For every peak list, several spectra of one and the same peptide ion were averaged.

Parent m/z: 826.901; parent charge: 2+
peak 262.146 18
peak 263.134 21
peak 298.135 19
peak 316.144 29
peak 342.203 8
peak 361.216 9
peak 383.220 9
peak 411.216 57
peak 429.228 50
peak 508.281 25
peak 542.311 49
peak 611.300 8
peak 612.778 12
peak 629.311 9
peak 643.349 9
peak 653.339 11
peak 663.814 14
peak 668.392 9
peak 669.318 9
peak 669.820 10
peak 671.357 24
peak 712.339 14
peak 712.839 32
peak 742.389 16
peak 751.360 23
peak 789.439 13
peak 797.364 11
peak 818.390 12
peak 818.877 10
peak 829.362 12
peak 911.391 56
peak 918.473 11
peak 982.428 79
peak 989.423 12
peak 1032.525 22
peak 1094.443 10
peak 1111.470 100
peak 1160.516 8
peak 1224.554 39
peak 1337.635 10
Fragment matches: [(262.146, "y2 +SR"), (361.216, "y3 +V"), (508.281, "y4 +F"), (751.360, "y6 +NE"), (911.391, "y7 +C(cam)"), (982.428, "y8 +A"), (1111.470, "y9 +E"), (1224.554, "y10 +I"), (612.778, "y10++"), (1337.635, "y11 +L"), (669.318, "y11++"), (712.839, "y12++ +S"), (316.144, "b3 +DLS"), (429.228, "b4 +L"), (542.311, "b5 +I"), (671.357, "b6 +E"), (742.389, "b7 +A"), (1094.443, "y9-NH3"), (298.135, "b3-H2O"), (411.216, "b4-H2O"), (653.339, "b6-H2O"), (643.349, "a6"), (669.820, "y11++ M+1")]
Leading candidate: DLSLIEAC(cam)NEFVSR [secure]

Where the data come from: Sample origin: Zea mays. Fragmentation | CID.